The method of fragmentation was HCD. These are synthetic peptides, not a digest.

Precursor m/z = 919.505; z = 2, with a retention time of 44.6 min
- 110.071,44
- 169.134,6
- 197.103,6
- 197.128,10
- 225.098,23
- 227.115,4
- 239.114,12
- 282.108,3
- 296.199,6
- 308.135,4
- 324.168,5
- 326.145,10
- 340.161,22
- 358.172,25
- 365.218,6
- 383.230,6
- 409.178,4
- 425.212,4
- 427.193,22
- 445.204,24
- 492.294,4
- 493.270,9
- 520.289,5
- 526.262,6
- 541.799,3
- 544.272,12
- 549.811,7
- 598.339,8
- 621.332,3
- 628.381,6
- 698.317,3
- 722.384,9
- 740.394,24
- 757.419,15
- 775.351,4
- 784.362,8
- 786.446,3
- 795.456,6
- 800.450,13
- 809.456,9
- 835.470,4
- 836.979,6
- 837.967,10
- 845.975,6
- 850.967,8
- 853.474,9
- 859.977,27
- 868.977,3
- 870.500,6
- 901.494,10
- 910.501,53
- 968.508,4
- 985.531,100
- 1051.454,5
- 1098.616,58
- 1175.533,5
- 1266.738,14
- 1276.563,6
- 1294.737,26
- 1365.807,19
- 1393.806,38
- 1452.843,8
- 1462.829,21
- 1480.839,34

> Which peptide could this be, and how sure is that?
SRLSAIEIDIPVVSHTT
Confidence: confident, 99%
Also possible: none found

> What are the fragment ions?
immonium H at 110.07; internal PV-CO at 169.13; internal SH-CO at 197.10; internal PV at 197.13; internal SH at 225.10; b2-NH3 at 227.12; internal HT at 239.11; internal PVV at 296.20; internal SHT-H2O at 308.14; internal VSH at 324.17; internal SHT at 326.15; y3-H2O at 340.16; y3 at 358.17; internal PVVS at 383.23; internal VSHT at 425.21; y4-H2O at 427.19; y4 at 445.20; b9^2+ at 493.27; internal PVVSH at 520.29; y5-H2O at 526.26; y5 at 544.27; b10^2+ at 549.81; b11^2+ at 598.34; internal PVVSHT at 621.33; b6 at 628.38; y7-H2O at 722.38; y7 at 740.39; b7 at 757.42; b15-H2O^2+ at 800.45; b15^2+ at 809.46; y8-H2O at 835.47; b16-H2O^2+ at 850.97; y8 at 853.47; b16^2+ at 859.98; b8 at 870.50; precursor-H2O^2+ at 910.50; y9 at 968.51; b9 at 985.53; b10 at 1098.62; a12 at 1266.74; b12 at 1294.74; a13 at 1365.81; b13 at 1393.81; a14 at 1452.84; b14-H2O at 1462.83; b14 at 1480.84

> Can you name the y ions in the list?
y3, y4, y5, y7, y8 and y9.